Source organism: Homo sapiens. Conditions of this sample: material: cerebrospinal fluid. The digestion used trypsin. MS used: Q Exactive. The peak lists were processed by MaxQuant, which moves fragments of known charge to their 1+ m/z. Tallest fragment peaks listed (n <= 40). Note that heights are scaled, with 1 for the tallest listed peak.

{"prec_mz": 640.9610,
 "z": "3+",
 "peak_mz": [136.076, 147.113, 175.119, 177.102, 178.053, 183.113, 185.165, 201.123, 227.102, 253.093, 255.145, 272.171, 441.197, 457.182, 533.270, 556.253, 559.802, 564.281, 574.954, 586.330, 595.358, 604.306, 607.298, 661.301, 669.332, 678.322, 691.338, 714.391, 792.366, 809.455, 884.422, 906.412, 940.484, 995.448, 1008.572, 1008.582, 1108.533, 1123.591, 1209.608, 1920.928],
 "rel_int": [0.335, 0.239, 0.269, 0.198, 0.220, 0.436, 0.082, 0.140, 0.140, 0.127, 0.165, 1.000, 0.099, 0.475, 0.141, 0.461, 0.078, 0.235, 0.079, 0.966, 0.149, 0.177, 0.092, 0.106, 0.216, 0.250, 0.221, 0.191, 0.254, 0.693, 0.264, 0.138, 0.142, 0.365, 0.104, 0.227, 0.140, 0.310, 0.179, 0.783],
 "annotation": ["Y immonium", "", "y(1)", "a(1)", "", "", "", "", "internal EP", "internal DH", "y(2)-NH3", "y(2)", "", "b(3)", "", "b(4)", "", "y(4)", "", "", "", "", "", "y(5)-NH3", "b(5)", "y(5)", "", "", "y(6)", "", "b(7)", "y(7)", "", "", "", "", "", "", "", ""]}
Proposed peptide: [Carbamidomethyl]-FDHVITNMNNNYEPR
Est. probability: 0.60
Runners-up: FDH[Carbamidomethyl]VITNMNNNYEPR (prob. 0.10)